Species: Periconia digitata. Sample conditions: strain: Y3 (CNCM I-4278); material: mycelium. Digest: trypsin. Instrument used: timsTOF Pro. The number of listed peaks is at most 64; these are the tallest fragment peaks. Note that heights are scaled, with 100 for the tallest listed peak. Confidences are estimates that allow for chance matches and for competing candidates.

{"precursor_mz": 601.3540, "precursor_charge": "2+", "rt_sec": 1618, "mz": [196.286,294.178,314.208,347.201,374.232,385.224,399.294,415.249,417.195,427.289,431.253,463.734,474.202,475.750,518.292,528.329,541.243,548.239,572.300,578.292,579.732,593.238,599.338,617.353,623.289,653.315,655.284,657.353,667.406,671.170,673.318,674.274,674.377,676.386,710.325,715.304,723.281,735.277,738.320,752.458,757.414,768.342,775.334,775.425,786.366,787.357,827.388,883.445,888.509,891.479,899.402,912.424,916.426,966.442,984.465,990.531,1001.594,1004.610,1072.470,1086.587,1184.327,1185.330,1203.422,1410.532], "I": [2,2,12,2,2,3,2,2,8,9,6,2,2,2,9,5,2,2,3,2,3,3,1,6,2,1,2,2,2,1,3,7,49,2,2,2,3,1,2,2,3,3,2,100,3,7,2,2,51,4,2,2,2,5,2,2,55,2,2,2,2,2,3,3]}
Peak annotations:
- 374.232: y4
- 431.253: y5
- 518.292: y6
- 617.353: y7
- 674.377: y8
- 775.425: y9
- 888.509: y10
- 1001.594: y11
- 314.208: b3
- 427.289: b4
- 528.329: b5
- 599.338: y7-18
- 657.353: y8-17
- 757.414: y9-18
- 399.294: a4
Call: TVLITGVSGGIGK - confident, 99%
Modifications: none
Formula: C53H96N14O17
Calculated monoisotopic mass: 1200.7078 Da
Error: -11.9 ppm
Share of listed intensity explained: 72%
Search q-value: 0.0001
From protein: NAD(P)-binding protein (PDIGIT_LOCUS13876, A0A9W4UT65)
Residues: 40-52
Precursor neutral mass: 1200.693 Da